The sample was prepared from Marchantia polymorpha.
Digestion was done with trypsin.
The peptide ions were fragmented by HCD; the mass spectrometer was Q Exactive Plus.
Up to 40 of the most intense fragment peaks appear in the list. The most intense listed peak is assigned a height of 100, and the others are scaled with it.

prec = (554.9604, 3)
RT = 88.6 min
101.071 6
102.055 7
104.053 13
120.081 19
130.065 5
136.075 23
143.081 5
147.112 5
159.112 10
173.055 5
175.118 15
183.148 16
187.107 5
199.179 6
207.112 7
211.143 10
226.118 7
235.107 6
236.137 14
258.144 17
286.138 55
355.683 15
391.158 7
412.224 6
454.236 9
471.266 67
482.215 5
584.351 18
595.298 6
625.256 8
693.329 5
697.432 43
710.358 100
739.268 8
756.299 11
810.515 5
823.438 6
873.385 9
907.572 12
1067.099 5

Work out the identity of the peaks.
y1 +R = 175.118, y4 +PQA = 471.266, y4++ = 236.137, y5 +L = 584.351, y6 +I = 697.432, y7 +I = 810.515, y8 +P = 907.572, b2 +YA = 235.107, b5 +NEF = 625.256, b6 +M = 756.299, y4-NH3 = 454.236, b6-NH3 = 739.268, a2 = 207.112, PI-CO internal = 183.148, PI internal = 211.143, PQ internal = 226.118, NEF internal = 391.158, Q immonium = 101.071, E immonium = 102.055, M immonium = 104.053, F immonium = 120.081, Y immonium = 136.075

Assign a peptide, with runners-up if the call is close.
YANEFMPIILPQAR
Estimated probability: 0.99
Could also be: none

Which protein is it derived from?
TOG domain-containing protein (Mp_6g12110, A0AAF6BR48), residues 284 to 297 (not unique: other genes encoding it, 1).